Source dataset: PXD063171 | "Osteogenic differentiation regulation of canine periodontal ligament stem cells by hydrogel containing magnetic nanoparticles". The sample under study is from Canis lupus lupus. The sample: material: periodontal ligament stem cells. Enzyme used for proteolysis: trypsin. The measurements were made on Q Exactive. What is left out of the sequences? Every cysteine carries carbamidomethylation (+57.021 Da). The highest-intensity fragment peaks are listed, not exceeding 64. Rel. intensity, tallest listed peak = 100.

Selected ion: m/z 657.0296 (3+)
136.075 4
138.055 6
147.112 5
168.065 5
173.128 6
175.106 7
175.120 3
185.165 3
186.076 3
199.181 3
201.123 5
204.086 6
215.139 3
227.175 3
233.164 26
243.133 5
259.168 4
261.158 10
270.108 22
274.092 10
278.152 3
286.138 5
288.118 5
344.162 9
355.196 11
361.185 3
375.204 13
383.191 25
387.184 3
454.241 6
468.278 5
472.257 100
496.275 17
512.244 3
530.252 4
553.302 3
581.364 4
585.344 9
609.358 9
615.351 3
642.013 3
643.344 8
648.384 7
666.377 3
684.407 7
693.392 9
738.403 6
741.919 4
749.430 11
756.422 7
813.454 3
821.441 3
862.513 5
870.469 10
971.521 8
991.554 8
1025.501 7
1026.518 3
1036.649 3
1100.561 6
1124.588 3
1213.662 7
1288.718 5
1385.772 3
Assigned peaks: 147.11 = y1 +K | 278.15 = y2 +M | 375.20 = y3 +P | 472.26 = y4 +P | 585.34 = y5 +I | 684.41 = y6 +V | 813.45 = y7 +E | 870.47 = y8 +G | 971.52 = y9 +T | 1100.56 = y10 +E | 1213.66 = y11 +L | 261.16 = b2 +IF | 530.25 = b5 +PGD | 643.34 = b6 +I | 756.42 = b7 +I | 512.24 = b5-H2O | 233.16 = a2 | 615.35 = a6 | 199.18 = internal II-CO | 215.14 = internal LE-CO | 227.18 = internal II | 243.13 = internal LE | 270.11 = internal PGD | 286.14 = internal GDI | 288.12 = internal ETG | 383.19 = internal PGDI | 387.18 = internal TGEV | 496.28 = internal PGDII | 609.36 = internal PGDIIL
Plausible peptides:
- IFPGDIILETGEVIPPMK, 99%
Modified residues: none
Molecular formula: C92H149N19O26S
Share of listed intensity explained: 64%
Bonds covered: 14 of 17
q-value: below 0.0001
Order taken from the database: I1-F2, P3-D5